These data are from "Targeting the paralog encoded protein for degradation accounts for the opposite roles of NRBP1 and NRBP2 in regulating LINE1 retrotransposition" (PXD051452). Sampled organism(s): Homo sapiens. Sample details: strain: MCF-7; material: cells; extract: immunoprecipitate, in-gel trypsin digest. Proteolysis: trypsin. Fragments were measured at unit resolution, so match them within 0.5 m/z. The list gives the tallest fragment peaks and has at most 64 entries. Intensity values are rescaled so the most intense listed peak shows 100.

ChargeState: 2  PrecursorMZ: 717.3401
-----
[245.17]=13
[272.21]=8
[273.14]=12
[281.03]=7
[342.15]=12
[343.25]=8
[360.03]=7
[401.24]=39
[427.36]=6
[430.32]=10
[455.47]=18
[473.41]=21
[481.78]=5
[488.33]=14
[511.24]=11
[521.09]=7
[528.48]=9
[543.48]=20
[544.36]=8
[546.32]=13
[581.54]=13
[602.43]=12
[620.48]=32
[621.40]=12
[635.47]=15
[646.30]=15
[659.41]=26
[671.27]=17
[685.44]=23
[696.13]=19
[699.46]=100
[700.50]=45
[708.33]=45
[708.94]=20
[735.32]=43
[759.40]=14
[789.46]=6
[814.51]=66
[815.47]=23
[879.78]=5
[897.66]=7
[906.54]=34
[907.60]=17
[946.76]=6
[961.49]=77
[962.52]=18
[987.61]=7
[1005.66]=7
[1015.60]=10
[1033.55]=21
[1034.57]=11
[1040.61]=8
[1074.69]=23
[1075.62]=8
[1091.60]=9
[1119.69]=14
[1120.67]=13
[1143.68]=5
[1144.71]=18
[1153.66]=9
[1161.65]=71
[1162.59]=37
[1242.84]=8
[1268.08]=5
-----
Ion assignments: 401.24 y3; 488.33 y4; 699.46 y6; 814.51 y7; 961.49 y8; 1074.69 y9; 1161.65 y10; 581.54 y10 2+; 273.14 b2; 473.41 b4; 620.48 b5; 735.32 b6; 1033.55 b9; 1143.68 y10-H2O; 455.47 b4-H2O; 1015.60 b9-H2O; 245.17 a2; 1005.66 a9; 602.43 y5 or b5-H2O; 708.33 precursor-H2O 2+; 621.40 b5 isotope; 700.50 y6 isotope; 815.47 y7 isotope; 962.52 y8 isotope; 1034.57 b9 isotope; 1075.62 y9 isotope; 1162.59 y10 isotope
Ranked matches:
1. [Delta:H(2)C(2)]-VFSLM[Oxidation]DPNSPER (leaning, 80%)
2. other (doubtful, 20%)